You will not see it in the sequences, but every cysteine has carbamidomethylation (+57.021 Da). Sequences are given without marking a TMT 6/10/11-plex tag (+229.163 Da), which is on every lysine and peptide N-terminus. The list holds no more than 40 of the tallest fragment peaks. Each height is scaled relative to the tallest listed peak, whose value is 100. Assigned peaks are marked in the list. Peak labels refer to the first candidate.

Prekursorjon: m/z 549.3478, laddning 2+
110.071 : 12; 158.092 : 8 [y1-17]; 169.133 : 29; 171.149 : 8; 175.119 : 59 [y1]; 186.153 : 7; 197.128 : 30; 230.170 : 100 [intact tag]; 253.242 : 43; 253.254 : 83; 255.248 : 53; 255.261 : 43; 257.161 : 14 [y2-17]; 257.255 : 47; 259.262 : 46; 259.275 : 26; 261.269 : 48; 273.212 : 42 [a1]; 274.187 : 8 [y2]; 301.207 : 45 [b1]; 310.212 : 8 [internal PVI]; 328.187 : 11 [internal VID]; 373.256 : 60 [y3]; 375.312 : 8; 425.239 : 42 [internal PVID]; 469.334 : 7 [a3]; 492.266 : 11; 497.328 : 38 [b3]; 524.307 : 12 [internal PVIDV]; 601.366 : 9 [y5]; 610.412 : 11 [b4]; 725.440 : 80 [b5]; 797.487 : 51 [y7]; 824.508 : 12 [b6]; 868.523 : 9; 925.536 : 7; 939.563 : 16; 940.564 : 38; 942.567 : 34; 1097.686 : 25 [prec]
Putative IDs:
1. APVIDVVR (almost certain)
Modified residues: only the fixed ones
Chemical formula: C47[13C]4H89N12[15N]O13
Calculated mass: 1096.6807 Da
Precursor error: +0.3 ppm

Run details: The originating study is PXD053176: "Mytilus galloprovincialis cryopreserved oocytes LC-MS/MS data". The specimen is from Mytilus galloprovincialis. Sample conditions: material: oocytes; multiplexed conditions: seawater control, DMSO 1.5 M, ethylene glycol 1.5 M, each cryoprotectant with flash freezing or monitored slow freezing; fraction: 4. The protease here was trypsin. Source instrument: LTQ Orbitrap Elite.